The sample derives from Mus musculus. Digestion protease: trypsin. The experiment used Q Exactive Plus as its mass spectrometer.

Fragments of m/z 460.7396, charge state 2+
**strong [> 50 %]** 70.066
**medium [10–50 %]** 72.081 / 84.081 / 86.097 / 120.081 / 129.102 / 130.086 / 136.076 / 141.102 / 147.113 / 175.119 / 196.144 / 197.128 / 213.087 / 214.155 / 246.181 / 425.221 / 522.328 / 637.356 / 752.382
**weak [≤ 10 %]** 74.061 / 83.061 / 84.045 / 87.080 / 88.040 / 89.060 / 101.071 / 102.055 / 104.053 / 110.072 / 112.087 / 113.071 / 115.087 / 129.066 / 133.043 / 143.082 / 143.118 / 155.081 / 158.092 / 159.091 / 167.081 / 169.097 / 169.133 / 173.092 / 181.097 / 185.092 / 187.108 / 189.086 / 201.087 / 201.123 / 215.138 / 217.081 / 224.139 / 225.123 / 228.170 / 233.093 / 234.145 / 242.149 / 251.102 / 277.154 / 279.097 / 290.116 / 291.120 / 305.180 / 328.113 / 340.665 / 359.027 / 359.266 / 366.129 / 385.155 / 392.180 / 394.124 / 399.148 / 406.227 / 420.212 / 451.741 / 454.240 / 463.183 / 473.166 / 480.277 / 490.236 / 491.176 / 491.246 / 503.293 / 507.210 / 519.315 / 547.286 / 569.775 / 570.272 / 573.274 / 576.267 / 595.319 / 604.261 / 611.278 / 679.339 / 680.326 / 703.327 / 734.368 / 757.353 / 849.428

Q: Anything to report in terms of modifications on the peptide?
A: Yes, the peptide is modified: deamidation on N4.

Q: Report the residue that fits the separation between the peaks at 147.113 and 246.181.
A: Difference 99.068, in line with valine (V) (residue mass 99.068).

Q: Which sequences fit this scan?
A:
1. APDN(+0.98)YIVK, probability 99%

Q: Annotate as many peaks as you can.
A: y1 147.11, y2 246.18, y3 359.27, y4 522.33, y5 637.36, y6 752.38, y7 849.43, y7^2+ 425.22, b2 169.10, b4 399.15, y1-H2O 129.10, y1-NH3 130.09, y2-H2O 228.17, y6-H2O 734.37, a2 141.10, internal PD-CO 185.09, internal PD 213.09, internal N(+0.98)Y-CO 251.10, internal YI 277.15, internal N(+0.98)Y 279.10, internal PDN(+0.98) 328.11, internal N(+0.98)YI 392.18, internal DN(+0.98)Y 394.12, internal PDN(+0.98)Y 491.18, internal N(+0.98)YIV 491.25, internal DN(+0.98)YI 507.21, internal PDN(+0.98)YI 604.26, internal PDN(+0.98)YIV 703.33, Imm-P 70.07, Imm-V 72.08, Imm-K-NH3 84.08, Imm-L/I 86.10, Imm-D 88.04, Imm-Y 136.08

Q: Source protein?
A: ATP-dependent RNA helicase DDX1 (Ddx1, Q91VR5), residues 261 to 268.

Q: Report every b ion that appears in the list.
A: b2 and b4.

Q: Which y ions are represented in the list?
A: y1, y2, y3, y4, y5, y6 and y7.